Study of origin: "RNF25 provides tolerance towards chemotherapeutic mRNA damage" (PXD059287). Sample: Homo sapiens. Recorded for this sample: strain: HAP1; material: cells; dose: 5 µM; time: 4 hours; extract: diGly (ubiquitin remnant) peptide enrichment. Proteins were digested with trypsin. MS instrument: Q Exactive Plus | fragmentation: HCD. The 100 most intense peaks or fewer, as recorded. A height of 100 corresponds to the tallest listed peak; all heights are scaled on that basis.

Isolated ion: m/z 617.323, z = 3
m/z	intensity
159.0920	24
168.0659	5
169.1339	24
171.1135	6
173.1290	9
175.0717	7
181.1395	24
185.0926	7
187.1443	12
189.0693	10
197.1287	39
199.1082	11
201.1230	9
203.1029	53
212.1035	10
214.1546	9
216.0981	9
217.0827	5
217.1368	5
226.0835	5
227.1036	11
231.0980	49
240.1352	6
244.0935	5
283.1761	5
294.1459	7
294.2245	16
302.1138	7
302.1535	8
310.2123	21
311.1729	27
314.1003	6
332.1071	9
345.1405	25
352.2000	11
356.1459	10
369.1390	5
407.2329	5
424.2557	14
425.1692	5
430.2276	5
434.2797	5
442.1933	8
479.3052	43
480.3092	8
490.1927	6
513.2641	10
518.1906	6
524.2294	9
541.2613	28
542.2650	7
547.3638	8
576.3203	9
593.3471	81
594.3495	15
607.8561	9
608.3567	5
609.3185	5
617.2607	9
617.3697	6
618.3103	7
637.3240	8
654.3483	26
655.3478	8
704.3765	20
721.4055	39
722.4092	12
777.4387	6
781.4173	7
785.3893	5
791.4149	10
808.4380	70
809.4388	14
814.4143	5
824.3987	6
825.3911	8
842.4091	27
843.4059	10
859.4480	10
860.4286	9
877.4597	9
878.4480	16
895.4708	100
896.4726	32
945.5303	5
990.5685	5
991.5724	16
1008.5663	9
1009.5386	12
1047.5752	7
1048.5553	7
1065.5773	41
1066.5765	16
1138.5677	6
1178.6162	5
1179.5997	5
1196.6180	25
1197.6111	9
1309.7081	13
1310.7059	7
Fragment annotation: [(181.14, "y1"), (294.22, "y2"), (479.31, "y4"), (593.35, "y5"), (721.41, "y6"), (808.44, "y7"), (895.47, "y8"), (1065.58, "y10"), (1196.62, "y11"), (1309.71, "y12"), (231.10, "b2"), (345.14, "b3"), (442.19, "b4"), (541.26, "b5"), (654.35, "b6"), (785.39, "b7"), (842.41, "b8"), (576.32, "y5-NH3"), (704.38, "y6-NH3"), (791.41, "y7-NH3"), (877.46, "y8-H2O"), (878.45, "y8-NH3"), (1047.58, "y10-H2O"), (1048.56, "y10-NH3"), (1178.62, "y11-H2O"), (1179.60, "y11-NH3"), (425.17, "b4-NH3"), (637.32, "b6-NH3"), (824.40, "b8-H2O"), (825.39, "b8-NH3"), (203.10, "a2"), (513.26, "a5"), (814.41, "a8"), (169.13, "int PV-CO"), (171.11, "int GL"), (173.13, "int LS-CO"), (175.07, "int SS"), (189.07, "int MG"), (197.13, "int PV"), (201.12, "int LS"), (212.10, "int NP"), (216.10, "int SQ"), (226.08, "int EN-H2O"), (244.09, "int EN"), (302.15, "int IMG"), (310.21, "int PVI"), (311.17, "int NPV"), (424.26, "int NPVI"), (480.31, "y4 M+1"), (542.27, "b5 M+1"), (594.35, "y5 M+1"), (655.35, "b6 M+1"), (722.41, "y6 M+1"), (809.44, "y7 M+1"), (843.41, "b8 M+1"), (896.47, "y8 M+1"), (1066.58, "y10 M+1"), (1197.61, "y11 M+1"), (1310.71, "y12 M+1")]
Matches:
- TENPVIMGLSSQNGQLR[+6.0201]: high
Explained intensity: 78%
Protein: Probable ATP-dependent RNA helicase DDX6 (DDX6, P26196)
Species: Homo sapiens
Observed mass: 1848.947 Da
Order not shown by the fragments: T1-E2, G14-Q15